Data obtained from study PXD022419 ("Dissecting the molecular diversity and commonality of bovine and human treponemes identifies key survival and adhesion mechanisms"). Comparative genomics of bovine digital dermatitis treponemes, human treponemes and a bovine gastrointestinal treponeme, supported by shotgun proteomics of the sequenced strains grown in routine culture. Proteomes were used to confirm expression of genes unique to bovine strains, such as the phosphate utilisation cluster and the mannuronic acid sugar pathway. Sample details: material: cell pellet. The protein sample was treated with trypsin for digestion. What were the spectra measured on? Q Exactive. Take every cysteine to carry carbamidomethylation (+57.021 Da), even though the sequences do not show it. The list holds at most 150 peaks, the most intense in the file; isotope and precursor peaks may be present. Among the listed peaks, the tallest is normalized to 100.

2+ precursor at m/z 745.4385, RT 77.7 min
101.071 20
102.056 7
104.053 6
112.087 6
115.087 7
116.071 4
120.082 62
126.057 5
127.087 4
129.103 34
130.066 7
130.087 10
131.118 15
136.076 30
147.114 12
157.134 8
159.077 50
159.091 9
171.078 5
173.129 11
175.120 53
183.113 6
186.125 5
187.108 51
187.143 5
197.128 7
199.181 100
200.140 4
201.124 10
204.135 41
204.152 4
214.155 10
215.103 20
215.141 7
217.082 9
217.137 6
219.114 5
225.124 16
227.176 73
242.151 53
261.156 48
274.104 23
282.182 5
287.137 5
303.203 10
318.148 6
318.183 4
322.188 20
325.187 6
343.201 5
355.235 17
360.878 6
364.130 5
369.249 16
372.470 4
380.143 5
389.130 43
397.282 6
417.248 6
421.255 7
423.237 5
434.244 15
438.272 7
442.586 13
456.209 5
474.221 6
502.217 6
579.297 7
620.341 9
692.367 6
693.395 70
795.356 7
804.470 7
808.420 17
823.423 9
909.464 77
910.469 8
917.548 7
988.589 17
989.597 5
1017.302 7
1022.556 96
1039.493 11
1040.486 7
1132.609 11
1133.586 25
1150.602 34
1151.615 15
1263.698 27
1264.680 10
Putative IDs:
#1 LLLQLTDYLLER - 99%
Mass error: +4.9 ppm
Explained intensity: 47%
Cleavages seen: 7 of 11
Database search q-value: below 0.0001
Neutral mass: 1488.862 Da
Residues the ladder does not order: L3-Q4, Y8-L9, L10-E11
Identified fragments:
101.071,Imm-Q
102.056,Imm-E
112.087,Imm-R-NH3
136.076,Imm-Y
175.120,y(1)+
187.143,internal-LT-CO
197.128,internal-LT-H2O
199.181,a(2)+
214.155,internal-LQ-CO
215.141,internal-LT
217.082,internal-TD
227.176,b(2)+
242.151,internal-LQ
287.137,y(2)-NH3+
325.187,internal-QLT-H2O
343.201,internal-QLT
355.235,internal-LLQ
417.248,y(3)+
693.395,y(5)+
808.420,y(6)+
909.464,y(7)+
910.469,y(7)+ isotope
1022.556,y(8)+
1132.609,y(9)-H2O+
1133.586,y(9)-NH3+
1263.698,y(10)+
Apparently also in the isolation window: SADDIALALSVMVGK, 2+, precursor 745.40. Ions: y(1)+ 147.114, b(2)+ 159.077, y(2)+ 204.135, b(3)+ 274.104, y(3)+ 303.203, b(4)+ 389.130, y(4)+ 434.244, b(5)+ 502.217, y(6)+ 620.341, y(8)+ 804.470, y(9)+ 917.548, y(10)+ 988.589